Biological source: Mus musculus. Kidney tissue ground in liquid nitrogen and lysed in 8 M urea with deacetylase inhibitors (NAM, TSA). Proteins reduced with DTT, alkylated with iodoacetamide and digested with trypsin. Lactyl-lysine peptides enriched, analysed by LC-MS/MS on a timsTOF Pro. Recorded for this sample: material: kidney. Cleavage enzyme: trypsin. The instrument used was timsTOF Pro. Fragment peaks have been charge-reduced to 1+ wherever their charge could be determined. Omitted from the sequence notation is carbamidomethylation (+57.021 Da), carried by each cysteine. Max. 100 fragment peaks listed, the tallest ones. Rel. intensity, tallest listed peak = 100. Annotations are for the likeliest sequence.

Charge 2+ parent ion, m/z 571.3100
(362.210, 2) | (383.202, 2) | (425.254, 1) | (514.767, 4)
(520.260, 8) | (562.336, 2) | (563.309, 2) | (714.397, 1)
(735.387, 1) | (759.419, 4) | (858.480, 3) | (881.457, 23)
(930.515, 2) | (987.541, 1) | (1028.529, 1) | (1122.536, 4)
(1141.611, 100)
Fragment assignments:
383.202 → y4
520.260 → y5
881.457 → y7
1028.529 → y8
514.767 → y8 2+
759.419 → b5
858.480 → b6
1141.611 → prec
Candidate: LFFK(hib)HVAGH (0.90)
PTMs: hydroxyisobutyrylation on K4
Molecular formula: C56H80N14O12
Theoretical neutral mass: 1140.6080 Da
Cleavages seen: 5 of 8
Measured neutral mass: 1140.605 Da
Specificity: one end was not made by the enzyme